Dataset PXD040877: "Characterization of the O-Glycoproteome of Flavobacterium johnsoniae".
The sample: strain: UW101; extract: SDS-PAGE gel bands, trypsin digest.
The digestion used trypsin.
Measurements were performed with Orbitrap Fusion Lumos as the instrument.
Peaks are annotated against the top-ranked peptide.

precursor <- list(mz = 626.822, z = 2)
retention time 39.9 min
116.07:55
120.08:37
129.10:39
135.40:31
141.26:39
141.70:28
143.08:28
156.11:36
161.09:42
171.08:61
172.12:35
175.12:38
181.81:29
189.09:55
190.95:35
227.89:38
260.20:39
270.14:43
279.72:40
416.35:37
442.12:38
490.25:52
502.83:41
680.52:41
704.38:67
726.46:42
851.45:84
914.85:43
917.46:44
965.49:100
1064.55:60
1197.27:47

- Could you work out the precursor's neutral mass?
  1251.629 Da; that is (m/z − 1.00728) times 2.

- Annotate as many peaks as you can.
  imm. F (120.08), y1-H2O (129.10), a2 (161.09), b2-H2O (171.08), b2 (189.09), y2 (260.20), b3-H2O (270.14), y4 (490.25), y6 (704.38), y7 (851.45), y8 (965.49), y9 (1064.55)

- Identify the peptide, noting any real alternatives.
    STVNFTIDDLK (confidence 0.99)